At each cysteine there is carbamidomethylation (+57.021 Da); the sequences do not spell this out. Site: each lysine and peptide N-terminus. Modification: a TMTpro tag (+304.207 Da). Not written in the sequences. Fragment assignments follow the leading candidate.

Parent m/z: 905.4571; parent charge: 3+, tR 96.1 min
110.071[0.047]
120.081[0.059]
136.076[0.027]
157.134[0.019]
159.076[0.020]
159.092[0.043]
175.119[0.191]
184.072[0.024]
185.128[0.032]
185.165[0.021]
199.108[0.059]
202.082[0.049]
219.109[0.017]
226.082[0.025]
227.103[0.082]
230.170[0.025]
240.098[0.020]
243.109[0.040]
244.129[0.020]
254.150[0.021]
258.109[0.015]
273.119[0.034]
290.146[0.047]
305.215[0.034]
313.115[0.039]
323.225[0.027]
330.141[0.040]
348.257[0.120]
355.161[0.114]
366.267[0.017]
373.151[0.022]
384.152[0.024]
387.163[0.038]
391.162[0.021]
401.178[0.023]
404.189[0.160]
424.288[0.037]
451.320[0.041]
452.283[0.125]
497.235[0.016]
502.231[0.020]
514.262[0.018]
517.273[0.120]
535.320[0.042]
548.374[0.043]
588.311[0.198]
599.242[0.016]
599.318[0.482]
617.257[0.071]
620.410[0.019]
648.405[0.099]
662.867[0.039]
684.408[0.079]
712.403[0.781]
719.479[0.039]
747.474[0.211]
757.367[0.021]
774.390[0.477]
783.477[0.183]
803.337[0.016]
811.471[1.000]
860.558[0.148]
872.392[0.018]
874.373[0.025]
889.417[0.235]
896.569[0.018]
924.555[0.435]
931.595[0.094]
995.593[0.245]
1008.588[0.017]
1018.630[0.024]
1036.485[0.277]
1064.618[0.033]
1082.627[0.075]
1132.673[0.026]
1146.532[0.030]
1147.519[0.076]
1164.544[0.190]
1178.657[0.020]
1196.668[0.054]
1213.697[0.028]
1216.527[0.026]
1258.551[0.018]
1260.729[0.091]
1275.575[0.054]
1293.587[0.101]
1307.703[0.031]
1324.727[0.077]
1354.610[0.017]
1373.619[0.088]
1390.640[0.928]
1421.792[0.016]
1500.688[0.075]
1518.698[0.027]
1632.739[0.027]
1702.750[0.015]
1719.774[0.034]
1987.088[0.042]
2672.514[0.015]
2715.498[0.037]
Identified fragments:
Imm-F: 120.081
LA-CO internal: 157.134
AS internal: 159.076
Imm-W: 159.092
y1: 175.119
SN-H2O internal: 184.072
LA internal: 185.128
PE-CO internal: 199.108
SN internal: 202.082
PE internal: 227.103
EQ-H2O internal: 240.098
NQ internal: 243.109
EQ internal: 258.109
y2-NH3: 273.119
y2: 290.146
tag ion: 305.215
SNQ internal: 330.141
QPE internal: 355.161
DWA internal: 373.151
y3-NH3: 387.163
QFD internal: 391.162
ASNQ internal: 401.178
y3: 404.189
a1: 424.288
b1: 452.283
PEQF internal: 502.231
y4: 517.273
b2-CH4SO: 535.320
y5: 588.311
b2: 599.318
PEQFD internal: 617.257
b3-CH4SO: 648.405
a3: 684.408
b3: 712.403
b4-CH4SO: 747.474
y6-NH3: 757.367
y6: 774.390
a4: 783.477
PEQFDW internal: 803.337
b4: 811.471
b5-CH4SO: 860.558
y7-NH3: 872.392
y7: 889.417
b5: 924.555
b6-CH4SO: 931.595
b6: 995.593
b7-CH4SO: 1018.630
y8: 1036.485
b7-H2O: 1064.618
b7: 1082.627
b8-CH4SO: 1132.673
y9-H2O: 1146.532
y9-NH3: 1147.519
y9: 1164.544
b8-H2O: 1178.657
b8: 1196.668
b9-CH4SO: 1260.729
y10-H2O: 1275.575
y10: 1293.587
b9-NH3: 1307.703
b9: 1324.727
y11-NH3: 1373.619
y11: 1390.640
b10: 1421.792
y12-H2O: 1500.688
y12: 1518.698
y13: 1632.739
y14-NH3: 1702.750
y14: 1719.774
Best match: FM(+15.99)LVLASNQPEQFDWAINDR (confident, 99%)
Elemental formula: C116[13C]7H185N29[15N]2O36S | Precursor error: -0.0 ppm | Explained intensity: 91% | Bonds covered: 19 of 19 | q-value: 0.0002 | Source protein: ATPase family AAA domain-containing protein 3A (Atad3a, Q3KRE0)

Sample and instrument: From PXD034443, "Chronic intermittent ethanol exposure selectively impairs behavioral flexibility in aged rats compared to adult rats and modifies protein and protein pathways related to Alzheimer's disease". The analysed material came from Rattus norvegicus. Conditions of this sample: material: hippocampus; time: aged (70 weeks old at start); tmt mix: ethanol gavage and water gavage rats; fraction: 8. Protein cleavage by trypsin. Which instrument? Q Exactive HF.